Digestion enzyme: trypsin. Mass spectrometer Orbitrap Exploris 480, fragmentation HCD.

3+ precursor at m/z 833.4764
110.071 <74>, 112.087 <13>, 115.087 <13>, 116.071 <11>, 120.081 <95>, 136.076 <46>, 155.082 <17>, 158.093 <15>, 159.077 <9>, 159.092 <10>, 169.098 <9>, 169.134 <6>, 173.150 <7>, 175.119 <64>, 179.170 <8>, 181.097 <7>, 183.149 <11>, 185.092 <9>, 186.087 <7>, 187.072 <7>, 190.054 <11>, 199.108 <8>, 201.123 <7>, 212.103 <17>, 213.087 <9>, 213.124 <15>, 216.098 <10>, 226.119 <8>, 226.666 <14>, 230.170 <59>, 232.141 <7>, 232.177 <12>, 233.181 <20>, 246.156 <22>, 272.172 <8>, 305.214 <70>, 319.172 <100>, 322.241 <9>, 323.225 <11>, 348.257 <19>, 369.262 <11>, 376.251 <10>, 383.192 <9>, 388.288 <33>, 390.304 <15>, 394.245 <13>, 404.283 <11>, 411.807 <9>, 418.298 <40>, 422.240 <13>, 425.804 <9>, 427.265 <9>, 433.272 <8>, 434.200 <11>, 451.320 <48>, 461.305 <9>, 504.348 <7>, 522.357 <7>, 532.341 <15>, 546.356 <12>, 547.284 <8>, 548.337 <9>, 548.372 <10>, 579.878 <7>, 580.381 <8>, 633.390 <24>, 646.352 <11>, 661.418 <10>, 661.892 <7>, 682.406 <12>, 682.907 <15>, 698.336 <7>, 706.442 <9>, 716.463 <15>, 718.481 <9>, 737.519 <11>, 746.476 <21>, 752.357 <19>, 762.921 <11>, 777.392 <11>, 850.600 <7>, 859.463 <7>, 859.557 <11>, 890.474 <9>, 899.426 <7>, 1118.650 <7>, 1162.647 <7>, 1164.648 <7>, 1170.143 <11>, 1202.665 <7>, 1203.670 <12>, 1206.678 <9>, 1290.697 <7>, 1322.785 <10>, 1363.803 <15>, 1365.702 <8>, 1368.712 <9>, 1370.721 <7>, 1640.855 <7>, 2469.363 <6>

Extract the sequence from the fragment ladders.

Converting the precursor at m/z 833.4764 (3+) to neutral mass gives 2497.407 Da.

y-ion series, C-terminus onward, starting at 19.018 (water plus a proton):
y1 175.119: +156.101 = R
y2 232.141: +57.022 = G
y3 319.172: +87.031 = S
y4 434.200: +115.028 = D
y5 547.284: +113.084 = L/I
y6 646.352: +99.068 = V
y7 777.392: +131.040 = M
y8 890.474: +113.082 = L/I
y9 1322.785: +432.311 = K(+304.21)
From the final y ion to the full peptide (MH+): 1175.63 = a gap, not read here

b ladder as read from the N-terminus, with a proton (1.007) as the base:
b1 418.298: +417.291 = L/I with the terminal +304.21
b2 532.341: +114.043 = N
b3 633.390: +101.049 = T
b4 746.476: +113.086 = L/I
b5 859.557: +113.081 = L/I

b 859.557 plus y 1322.785 differs from the neutral mass plus two protons by 317.08 = a gap, not read here

So far the sequence reads [TMTpro]-LNTLL[317.08 Da]K[TMTpro]LMVLDSGR, with masses in place of the unread parts. Any L could be I.

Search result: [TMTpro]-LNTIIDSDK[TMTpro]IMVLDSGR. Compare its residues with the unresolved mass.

317.08 = DSD (calculated 317.086)
Calculated mass 2497.407 Da; observed 2497.407 Da.

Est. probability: 99%
Matched peaks: y3+ (319.172), tag ion (305.214), y1+ (175.119), b1+ (418.298), b3+ (633.390), b4+ (746.476), b2+ (532.341), y1-NH3+ (158.093), a1+ (390.304), imm R-NH3 (112.087), y11++ (762.921), y6+ (646.352), y4+ (434.200), y7+ (777.392), b5+ (859.557), y9+ (1322.785), internal DK[TMTpro]I (661.418), a4+ (718.481), y8+ (890.474), y5+ (547.284), a2+ (504.348), b16++ (1162.647), y9++ (661.892), y2+ (232.141)